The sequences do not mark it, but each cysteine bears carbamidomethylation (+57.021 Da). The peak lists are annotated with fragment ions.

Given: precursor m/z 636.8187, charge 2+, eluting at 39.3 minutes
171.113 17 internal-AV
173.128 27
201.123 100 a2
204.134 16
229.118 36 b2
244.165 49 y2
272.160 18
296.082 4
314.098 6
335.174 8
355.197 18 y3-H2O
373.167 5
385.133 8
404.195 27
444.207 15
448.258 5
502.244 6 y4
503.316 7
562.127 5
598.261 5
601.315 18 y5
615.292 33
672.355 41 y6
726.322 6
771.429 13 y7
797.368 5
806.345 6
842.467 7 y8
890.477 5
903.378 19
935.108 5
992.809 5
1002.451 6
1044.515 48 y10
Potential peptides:
1. VESDAVAVEEPK (near certain)
Monoisotopic mass: 1271.6245 Da; Precursor error: -1.3 ppm; Cleavages seen: 7 of 11; Neutral mass: 1271.623 Da; Specificity: one end was not made by the enzyme

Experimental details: Sample source (organism): Salmo salar. The sample: material: blood plasma. Protease used: trypsin. Instrument: Q Exactive.